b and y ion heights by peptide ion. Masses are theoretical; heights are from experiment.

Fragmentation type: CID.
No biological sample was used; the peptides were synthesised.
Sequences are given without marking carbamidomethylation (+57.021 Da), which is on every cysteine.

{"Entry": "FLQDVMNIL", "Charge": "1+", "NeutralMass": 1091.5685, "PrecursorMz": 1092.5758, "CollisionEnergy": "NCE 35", "mass": [359.229, 389.218, 490.269, 504.245, 589.338, 603.314, 704.365, 734.354, 832.423, 848.397, 945.507, 961.481], "rel_int": [1, 1, 1, 2, 1, 5, 1, 5, 2, 8, 1, 100], "annotation": ["y(3)", "b(3)", "y(4)", "b(4)", "y(5)", "b(5)", "y(6)", "b(6)", "y(7)", "b(7)", "y(8)", "b(8)"]}

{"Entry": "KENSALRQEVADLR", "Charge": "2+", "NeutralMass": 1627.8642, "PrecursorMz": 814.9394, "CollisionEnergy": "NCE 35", "mass": [258.145, 288.203, 372.188, 400.225, 403.230, 459.220, 464.254, 474.267, 493.773, 530.257, 550.315, 573.336, 578.309, 585.833, 629.349, 643.341, 671.341, 686.371, 702.378, 727.884, 799.442, 830.437, 927.501, 986.538, 1056.543, 1099.622, 1155.612, 1170.659, 1226.649, 1257.691, 1341.676, 1371.734, 1454.760], "rel_int": [1, 44, 1, 1, 1, 1, 1, 1, 1, 1, 1, 5, 1, 1, 1, 2, 3, 17, 1, 2, 3, 3, 1, 1, 5, 1, 2, 1, 2, 1, 100, 1, 3], "annotation": ["b(2)", "y(2)", "b(3)", "b(7)^2", "y(3)", "b(4)", "b(8)^2", "y(4)", "y(8)^2", "b(5)", "y(9)^2", "y(5)", "b(10)^2", "y(10)^2", "y(11)^2", "b(6)", "b(12)^2", "y(12)^2", "y(6)", "b(13)^2", "b(7)", "y(7)", "b(8)", "y(8)", "b(9)", "y(9)", "b(10)", "y(10)", "b(11)", "y(11)", "b(12)", "y(12)", "b(13)"]}

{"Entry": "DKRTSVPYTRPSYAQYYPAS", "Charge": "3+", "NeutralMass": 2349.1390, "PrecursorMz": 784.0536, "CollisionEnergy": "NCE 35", "mass": [244.129, 251.143, 274.140, 344.193, 400.230, 437.203, 474.251, 501.278, 524.775, 588.310, 600.266, 602.825, 651.352, 687.378, 694.868, 702.333, 728.325, 776.399, 784.431, 799.362, 811.918, 832.391, 875.947, 881.925, 925.441, 947.495, 957.479, 962.425, 975.965, 1039.010, 1048.542, 1049.457, 1054.016, 1087.537, 1118.063, 1123.055, 1146.510, 1204.643, 1301.696, 1302.611, 1388.728], "rel_int": [1, 1, 6, 1, 1, 2, 1, 1, 1, 1, 1, 2, 1, 2, 1, 1, 1, 1, 1, 1, 2, 1, 7, 1, 1, 1, 20, 1, 1, 100, 1, 1, 1, 1, 1, 1, 1, 1, 1, 1, 1], "annotation": ["b(2)", "b(4)^2", "y(3)", "b(6)^2", "b(3)", "y(4)", "b(8)^2", "b(4)", "b(9)^2", "b(5)", "y(5)", "b(10)^2", "b(11)^2", "b(6)", "b(12)^2", "y(12)^2", "y(6)", "b(13)^2", "b(7)", "y(7)", "b(14)^2", "y(14)^2", "b(15)^2", "y(15)^2", "y(16)^2", "b(8)", "b(16)^2", "y(8)", "y(17)^2", "b(17)^2", "b(9)", "y(9)", "y(18)^2", "b(18)^2", "y(19)^2", "b(19)^2", "y(10)", "b(10)", "b(11)", "y(11)", "b(12)"]}

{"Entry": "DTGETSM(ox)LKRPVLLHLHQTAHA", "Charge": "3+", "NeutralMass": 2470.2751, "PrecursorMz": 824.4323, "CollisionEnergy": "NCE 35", "mass": [264.132, 274.103, 298.151, 389.204, 399.199, 403.146, 457.733, 490.224, 504.194, 514.275, 527.257, 568.274, 591.226, 620.352, 664.316, 666.335, 668.878, 722.877, 738.261, 746.928, 777.400, 779.419, 847.948, 851.345, 867.518, 904.490, 914.459, 941.036, 973.020, 979.440, 984.552, 1027.543, 1035.075, 1037.049, 1087.573, 1099.597, 1123.092, 1128.108, 1135.541, 1140.627, 1178.631, 1191.621, 1232.594, 1239.696, 1331.662, 1336.748, 1444.746, 1557.830, 1694.889, 1807.974, 1881.064], "rel_int": [1, 1, 4, 4, 15, 4, 10, 2, 4, 6, 11, 8, 4, 9, 41, 14, 26, 30, 15, 29, 34, 43, 20, 10, 9, 43, 30, 24, 22, 7, 26, 15, 43, 26, 20, 10, 100, 30, 7, 8, 5, 6, 2, 1, 3, 10, 1, 3, 1, 1, 1], "annotation": ["y(5)^2", "b(3)", "y(3)", "y(7)^2", "y(4)", "b(4)", "y(8)^2", "b(9)^2", "b(5)", "y(9)^2", "y(5)", "b(10)^2", "b(6)", "y(11)^2", "y(6)", "b(12)^2", "y(12)^2", "b(13)^2", "b(7)", "y(13)^2", "y(7)", "b(14)^2", "b(15)^2", "b(8)", "y(15)^2", "b(16)^2", "y(8)", "y(16)^2", "b(17)^2", "b(9)", "y(17)^2", "y(9)", "y(18)^2", "b(18)^2", "b(19)^2", "y(19)^2", "b(20)^2", "y(20)^2", "b(10)", "y(10)", "y(21)^2", "b(21)^2", "b(11)", "y(11)", "b(12)", "y(12)", "b(13)", "b(14)", "b(15)", "b(16)", "y(16)"]}

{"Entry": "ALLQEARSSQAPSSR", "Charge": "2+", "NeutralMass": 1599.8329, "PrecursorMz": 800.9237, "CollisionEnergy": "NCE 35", "mass": [262.151, 298.213, 349.183, 366.685, 410.201, 426.271, 435.246, 446.236, 488.252, 517.273, 523.771, 542.791, 555.314, 578.309, 588.292, 626.351, 645.331, 652.321, 670.352, 708.863, 732.363, 765.405, 782.452, 819.396, 869.484, 956.516, 975.497, 1046.534, 1084.575, 1155.612, 1175.576, 1252.664, 1303.635, 1339.696, 1416.719, 1426.729], "rel_int": [3, 4, 4, 1, 2, 2, 1, 61, 5, 38, 96, 1, 7, 3, 7, 7, 17, 12, 8, 15, 37, 14, 54, 78, 10, 12, 1, 4, 39, 100, 1, 3, 1, 8, 1, 20], "annotation": ["y(2)", "b(3)", "y(3)", "y(7)^2", "y(8)^2", "b(4)", "b(8)^2", "y(4)", "y(9)^2", "y(5)", "y(10)^2", "b(10)^2", "b(5)", "b(11)^2", "y(11)^2", "b(6)", "y(6)", "y(12)^2", "b(13)^2", "y(13)^2", "y(7)", "y(14)^2", "b(7)", "y(8)", "b(8)", "b(9)", "y(9)", "y(10)", "b(10)", "b(11)", "y(11)", "b(12)", "y(12)", "b(13)", "y(13)", "b(14)"]}

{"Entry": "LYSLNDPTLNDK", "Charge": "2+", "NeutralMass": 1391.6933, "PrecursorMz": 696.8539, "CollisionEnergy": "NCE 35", "mass": [262.140, 277.155, 344.187, 364.187, 376.183, 401.701, 477.271, 489.267, 515.264, 558.780, 590.314, 591.314, 640.312, 687.367, 706.341, 802.394, 803.393, 904.441, 916.437, 1017.525, 1029.521, 1116.553, 1131.568, 1246.595, 1279.616], "rel_int": [6, 18, 1, 13, 17, 1, 3, 7, 2, 19, 3, 8, 16, 93, 11, 38, 13, 3, 67, 10, 21, 100, 6, 4, 1], "annotation": ["y(2)", "b(2)", "y(6)^2", "b(3)", "y(3)", "y(7)^2", "b(4)", "y(4)", "y(9)^2", "y(10)^2", "y(5)", "b(5)", "y(11)^2", "y(6)", "b(6)", "y(7)", "b(7)", "b(8)", "y(8)", "b(9)", "y(9)", "y(10)", "b(10)", "b(11)", "y(11)"]}

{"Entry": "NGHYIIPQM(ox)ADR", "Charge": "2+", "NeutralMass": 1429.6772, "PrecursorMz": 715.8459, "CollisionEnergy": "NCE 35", "mass": [290.146, 309.131, 361.183, 367.169, 398.211, 462.240, 472.194, 480.253, 508.218, 571.277, 585.278, 630.314, 636.277, 658.824, 698.362, 733.330, 795.415, 846.414, 923.473, 959.498, 1070.509, 1122.561, 1141.546, 1256.573, 1259.620, 1316.642], "rel_int": [1, 13, 1, 1, 1, 1, 19, 1, 1, 2, 35, 75, 3, 6, 100, 78, 3, 38, 1, 37, 1, 30, 1, 4, 1, 1], "annotation": ["y(2)", "b(3)", "y(3)", "y(6)^2", "b(7)^2", "b(8)^2", "b(4)", "y(8)^2", "y(4)", "b(10)^2", "b(5)", "y(10)^2", "y(5)", "y(11)^2", "b(6)", "y(6)", "b(7)", "y(7)", "b(8)", "y(8)", "b(9)", "y(9)", "b(10)", "b(11)", "y(10)", "y(11)"]}